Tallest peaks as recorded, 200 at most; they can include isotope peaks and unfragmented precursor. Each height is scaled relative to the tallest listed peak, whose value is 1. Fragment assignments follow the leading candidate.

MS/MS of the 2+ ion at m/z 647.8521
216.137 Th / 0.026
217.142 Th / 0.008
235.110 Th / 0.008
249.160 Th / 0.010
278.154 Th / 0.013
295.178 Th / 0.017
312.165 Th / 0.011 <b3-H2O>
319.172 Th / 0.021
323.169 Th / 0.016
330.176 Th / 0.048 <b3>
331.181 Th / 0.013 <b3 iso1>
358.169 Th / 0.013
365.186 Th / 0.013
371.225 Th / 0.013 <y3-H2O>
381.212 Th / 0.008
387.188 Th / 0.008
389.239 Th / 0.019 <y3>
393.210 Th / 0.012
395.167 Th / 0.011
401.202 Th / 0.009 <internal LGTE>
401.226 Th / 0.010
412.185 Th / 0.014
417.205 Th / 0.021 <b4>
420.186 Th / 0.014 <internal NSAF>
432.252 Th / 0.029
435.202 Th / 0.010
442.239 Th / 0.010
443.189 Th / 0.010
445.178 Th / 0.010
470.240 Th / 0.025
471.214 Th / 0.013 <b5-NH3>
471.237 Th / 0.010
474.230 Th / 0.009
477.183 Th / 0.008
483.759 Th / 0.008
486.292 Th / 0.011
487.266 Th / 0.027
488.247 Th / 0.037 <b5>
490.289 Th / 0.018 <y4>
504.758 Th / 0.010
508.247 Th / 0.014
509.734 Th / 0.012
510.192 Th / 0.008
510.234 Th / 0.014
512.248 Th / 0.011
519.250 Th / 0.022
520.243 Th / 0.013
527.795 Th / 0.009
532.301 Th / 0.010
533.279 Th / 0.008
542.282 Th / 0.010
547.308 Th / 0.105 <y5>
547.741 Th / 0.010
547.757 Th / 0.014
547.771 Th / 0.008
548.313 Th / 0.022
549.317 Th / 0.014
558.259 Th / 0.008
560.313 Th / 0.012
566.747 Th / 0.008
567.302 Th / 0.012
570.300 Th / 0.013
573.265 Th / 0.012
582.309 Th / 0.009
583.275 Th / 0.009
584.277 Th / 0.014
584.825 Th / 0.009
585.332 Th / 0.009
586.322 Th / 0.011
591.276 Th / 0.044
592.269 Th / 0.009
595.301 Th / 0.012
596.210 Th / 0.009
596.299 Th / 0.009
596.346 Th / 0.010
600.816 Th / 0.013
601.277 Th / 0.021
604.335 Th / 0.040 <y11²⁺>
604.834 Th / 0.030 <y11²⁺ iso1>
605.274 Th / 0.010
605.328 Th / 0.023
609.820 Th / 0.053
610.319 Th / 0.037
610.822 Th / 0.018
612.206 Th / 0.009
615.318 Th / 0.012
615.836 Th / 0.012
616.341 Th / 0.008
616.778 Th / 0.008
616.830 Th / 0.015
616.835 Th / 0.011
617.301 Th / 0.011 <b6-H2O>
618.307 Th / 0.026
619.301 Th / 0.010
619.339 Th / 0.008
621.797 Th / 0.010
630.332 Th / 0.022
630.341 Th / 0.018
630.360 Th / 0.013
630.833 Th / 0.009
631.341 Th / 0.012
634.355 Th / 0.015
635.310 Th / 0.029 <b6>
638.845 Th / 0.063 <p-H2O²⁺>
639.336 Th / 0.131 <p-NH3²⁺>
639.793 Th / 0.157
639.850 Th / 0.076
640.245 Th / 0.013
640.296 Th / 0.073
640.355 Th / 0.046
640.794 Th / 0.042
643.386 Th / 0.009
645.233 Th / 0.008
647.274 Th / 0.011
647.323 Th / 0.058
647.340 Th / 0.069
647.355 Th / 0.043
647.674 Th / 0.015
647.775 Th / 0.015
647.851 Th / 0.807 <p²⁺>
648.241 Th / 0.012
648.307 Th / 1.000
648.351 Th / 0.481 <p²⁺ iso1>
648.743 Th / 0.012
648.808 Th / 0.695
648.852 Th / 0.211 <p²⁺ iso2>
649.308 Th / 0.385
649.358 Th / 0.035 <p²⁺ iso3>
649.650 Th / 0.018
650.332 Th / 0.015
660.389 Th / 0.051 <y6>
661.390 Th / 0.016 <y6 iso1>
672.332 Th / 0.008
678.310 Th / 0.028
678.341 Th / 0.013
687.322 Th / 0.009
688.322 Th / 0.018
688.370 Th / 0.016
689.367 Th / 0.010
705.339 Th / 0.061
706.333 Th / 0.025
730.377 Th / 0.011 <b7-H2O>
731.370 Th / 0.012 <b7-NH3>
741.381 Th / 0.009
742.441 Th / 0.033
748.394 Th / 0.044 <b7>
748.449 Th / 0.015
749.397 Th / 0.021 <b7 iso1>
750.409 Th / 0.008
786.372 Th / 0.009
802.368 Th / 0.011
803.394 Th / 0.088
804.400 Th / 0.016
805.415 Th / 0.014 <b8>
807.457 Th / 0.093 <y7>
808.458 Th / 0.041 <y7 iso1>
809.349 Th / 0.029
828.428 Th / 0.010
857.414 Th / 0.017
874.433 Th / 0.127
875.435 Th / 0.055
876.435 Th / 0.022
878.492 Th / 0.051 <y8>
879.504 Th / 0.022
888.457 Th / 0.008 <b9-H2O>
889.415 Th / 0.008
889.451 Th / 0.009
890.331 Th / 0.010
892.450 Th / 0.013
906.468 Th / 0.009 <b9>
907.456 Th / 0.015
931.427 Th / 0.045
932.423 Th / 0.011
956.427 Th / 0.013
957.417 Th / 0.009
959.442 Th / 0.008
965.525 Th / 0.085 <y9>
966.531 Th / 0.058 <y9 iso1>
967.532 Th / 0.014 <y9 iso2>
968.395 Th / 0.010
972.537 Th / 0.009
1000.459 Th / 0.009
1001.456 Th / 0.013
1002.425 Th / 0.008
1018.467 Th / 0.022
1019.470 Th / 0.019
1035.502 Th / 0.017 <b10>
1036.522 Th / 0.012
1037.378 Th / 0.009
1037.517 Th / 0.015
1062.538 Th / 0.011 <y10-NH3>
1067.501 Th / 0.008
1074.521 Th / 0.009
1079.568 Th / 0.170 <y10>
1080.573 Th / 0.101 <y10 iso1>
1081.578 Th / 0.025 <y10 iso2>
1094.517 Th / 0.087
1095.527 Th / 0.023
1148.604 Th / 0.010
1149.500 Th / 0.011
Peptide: SKNSAFLGTELK
Posterior probability: 0.99
PTMs: none; Molecular formula: C57H95N15O19; Calculated monoisotopic mass: 1293.6929 Da; Share of listed intensity explained: 37%; Backbone bonds with an ion: 10 of 11; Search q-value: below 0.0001; Stretches of unproven order: L11-K12

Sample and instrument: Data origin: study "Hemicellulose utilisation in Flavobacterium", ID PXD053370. This sample is of Flavobacterium sp. F52 origin. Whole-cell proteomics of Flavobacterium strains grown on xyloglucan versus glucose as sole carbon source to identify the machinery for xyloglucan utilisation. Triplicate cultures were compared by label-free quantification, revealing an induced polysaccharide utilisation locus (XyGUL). Peptides were generated by digestion with trypsin. Data were collected on Orbitrap Fusion.